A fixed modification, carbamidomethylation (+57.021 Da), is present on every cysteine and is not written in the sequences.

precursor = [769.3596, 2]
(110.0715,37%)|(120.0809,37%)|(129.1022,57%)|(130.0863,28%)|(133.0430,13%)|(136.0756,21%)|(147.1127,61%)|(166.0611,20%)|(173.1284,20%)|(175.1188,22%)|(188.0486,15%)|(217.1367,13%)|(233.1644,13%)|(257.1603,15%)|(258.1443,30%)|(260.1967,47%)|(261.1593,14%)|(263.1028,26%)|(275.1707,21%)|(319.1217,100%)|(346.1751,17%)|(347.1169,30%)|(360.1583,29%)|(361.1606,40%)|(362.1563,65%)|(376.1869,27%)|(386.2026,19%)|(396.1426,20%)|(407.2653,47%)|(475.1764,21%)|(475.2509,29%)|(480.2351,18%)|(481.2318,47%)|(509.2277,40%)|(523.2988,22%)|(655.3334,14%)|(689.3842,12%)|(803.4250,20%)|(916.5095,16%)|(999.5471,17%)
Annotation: 129.1022 y1-H2O, 130.0863 y1-NH3, 133.0430 a1, 147.1127 y1, 257.1603 y2-H2O, 258.1443 y2-NH3, 275.1707 y2, 319.1217 a2, 347.1169 b2, 386.2026 y3-H2O, 475.1764 b3, 475.2509 y4, 689.3842 y6, 803.4250 y7, 916.5095 y8, 999.5471 y9-CH4SO
Sequence: CWQM[+15.9949]LNTLAEQK
Assignment confidence: 0.99
Close rivals: n/a
Monoisotopic mass: 1536.7065 Da
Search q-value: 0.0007
Neutral mass: 1536.705 Da
Stretches of unproven order: C1-W2, T7-L8, A9-E10

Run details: Species listed for the study: Spodoptera frugiperda and Trichoplusia ni. Conditions of this sample: strain: Sf21; material: cells; extract: tryptic peptides, high pH reversed-phase prefractionated; method: MaxQuant Andromeda peak list, HCD FTMS. Cleaved with trypsin. Multiply charged fragments may be listed at their singly charged m/z, since the data were charge-deconvoluted.